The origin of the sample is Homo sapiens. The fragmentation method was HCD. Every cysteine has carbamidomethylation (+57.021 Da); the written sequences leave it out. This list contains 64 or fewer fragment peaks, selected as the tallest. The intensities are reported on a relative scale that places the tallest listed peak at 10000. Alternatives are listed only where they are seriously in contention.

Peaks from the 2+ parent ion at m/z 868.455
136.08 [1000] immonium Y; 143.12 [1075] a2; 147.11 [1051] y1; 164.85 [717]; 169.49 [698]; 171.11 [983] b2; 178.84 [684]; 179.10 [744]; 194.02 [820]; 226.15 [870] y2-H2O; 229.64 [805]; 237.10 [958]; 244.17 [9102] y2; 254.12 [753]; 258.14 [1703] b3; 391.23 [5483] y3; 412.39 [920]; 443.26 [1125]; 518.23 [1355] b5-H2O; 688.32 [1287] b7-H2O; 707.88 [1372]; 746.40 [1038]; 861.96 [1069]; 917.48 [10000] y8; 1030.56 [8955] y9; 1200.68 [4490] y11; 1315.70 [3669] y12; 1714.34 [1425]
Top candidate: GLSYDGLLGNNQIFPK (99%)
Mods: none
Molecular formula: C79H122N20O24
Protein's organism: Homo sapiens
Neutral mass: 1734.895 Da